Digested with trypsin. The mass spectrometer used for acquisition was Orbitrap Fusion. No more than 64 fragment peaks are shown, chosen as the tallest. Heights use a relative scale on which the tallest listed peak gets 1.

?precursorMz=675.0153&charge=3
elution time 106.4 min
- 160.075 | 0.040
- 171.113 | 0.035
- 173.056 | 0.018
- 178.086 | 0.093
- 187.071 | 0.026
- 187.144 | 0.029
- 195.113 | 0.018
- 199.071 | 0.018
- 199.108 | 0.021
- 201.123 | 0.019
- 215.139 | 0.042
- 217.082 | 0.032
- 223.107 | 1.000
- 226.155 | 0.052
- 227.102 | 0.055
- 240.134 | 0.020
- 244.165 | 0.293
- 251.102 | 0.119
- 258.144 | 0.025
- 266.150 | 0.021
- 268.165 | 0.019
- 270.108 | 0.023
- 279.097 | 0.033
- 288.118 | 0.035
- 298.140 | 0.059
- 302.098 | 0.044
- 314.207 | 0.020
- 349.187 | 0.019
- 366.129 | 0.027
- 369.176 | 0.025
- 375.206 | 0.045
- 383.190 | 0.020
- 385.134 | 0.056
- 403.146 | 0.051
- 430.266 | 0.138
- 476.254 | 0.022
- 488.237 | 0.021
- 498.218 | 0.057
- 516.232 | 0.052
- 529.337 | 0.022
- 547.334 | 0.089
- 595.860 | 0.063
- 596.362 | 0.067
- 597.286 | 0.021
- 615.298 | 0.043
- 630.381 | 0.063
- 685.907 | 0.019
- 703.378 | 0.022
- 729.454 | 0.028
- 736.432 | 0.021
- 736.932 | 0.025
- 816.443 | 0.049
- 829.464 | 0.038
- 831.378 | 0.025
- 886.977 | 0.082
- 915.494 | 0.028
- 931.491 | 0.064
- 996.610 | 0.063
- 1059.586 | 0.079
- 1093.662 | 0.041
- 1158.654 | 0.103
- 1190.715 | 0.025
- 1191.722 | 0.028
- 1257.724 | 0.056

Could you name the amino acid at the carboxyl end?
Lysine (K)

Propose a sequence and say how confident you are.
SYDGETLVVKDLNLTMPK 99%

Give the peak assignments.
[(173.056, "int DG"), (187.071, "int GE"), (187.144, "int TL-CO"), (215.139, "int TL"), (223.107, "a2"), (226.155, "y2-H2O"), (244.165, "y2"), (251.102, "b2"), (270.108, "int GET-H2O"), (279.097, "int YD"), (288.118, "int GET"), (302.098, "int DGE"), (314.207, "int TLV"), (366.129, "b3"), (375.206, "y3"), (403.146, "int DGET"), (476.254, "y4"), (685.907, "y12^2"), (703.378, "y6"), (736.432, "y13^2"), (736.932, "y13^2 iso1"), (829.464, "y15^2"), (886.977, "y16^2"), (931.491, "y8"), (1059.586, "y9"), (1158.654, "y10"), (1257.724, "y11")]
Further peaks fit a co-eluting peptide: GLSEFPEAPPPGLVTVPSVK (3+, m/z 674.37): b2 171.113, b3 258.144, y4 430.266, y5 529.337, y6 630.381, y7 729.454, y10 996.610, y11 1093.662, y12 1190.715